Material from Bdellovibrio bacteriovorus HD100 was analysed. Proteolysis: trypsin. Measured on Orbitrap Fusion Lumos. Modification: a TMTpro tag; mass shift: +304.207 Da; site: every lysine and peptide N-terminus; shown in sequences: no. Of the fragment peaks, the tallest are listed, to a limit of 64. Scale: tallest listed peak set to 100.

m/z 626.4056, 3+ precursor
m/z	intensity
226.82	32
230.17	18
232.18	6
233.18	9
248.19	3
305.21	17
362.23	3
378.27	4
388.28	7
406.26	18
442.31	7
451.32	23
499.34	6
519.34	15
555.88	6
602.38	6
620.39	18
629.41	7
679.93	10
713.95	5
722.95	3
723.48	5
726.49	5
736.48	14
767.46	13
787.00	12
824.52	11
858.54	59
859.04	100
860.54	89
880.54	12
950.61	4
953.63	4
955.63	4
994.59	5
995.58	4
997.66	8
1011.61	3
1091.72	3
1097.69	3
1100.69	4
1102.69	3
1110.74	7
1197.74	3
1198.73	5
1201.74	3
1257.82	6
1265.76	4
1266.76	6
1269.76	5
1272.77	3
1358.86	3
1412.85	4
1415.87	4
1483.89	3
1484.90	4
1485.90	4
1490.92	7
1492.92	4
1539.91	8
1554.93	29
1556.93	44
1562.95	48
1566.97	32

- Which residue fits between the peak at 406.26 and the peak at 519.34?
  The gap amounts to 113.08; the matching residue is leucine or isoleucine (L/I) at residue mass 113.08.

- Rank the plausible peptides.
  TLTFLNKK (99%)

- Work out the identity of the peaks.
  y1 451.32; y2(2+) 442.31; y3 997.66; y3(2+) 499.34; y4 1110.74; y4(2+) 555.88; y5 1257.82; y5(2+) 629.41; y6 1358.86; y6(2+) 679.93; y7(2+) 736.48; b1 406.26; b2 519.34; b3 620.39; b4 767.46; b5 880.54; b6 994.59; b7(2+) 713.95; b3-H2O 602.38; a1 378.27; cleaved tag 305.21

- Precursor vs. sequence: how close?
  Calculated m/z: 626.4062; error: -0.9 ppm.

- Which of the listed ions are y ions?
  y1, y2, y3, y4, y5, y6 and y7.

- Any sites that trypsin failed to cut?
  1, C-terminal to K7.

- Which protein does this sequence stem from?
  Large ribosomal subunit protein uL22 (rplV, Q6MJ19), residues 35 to 42.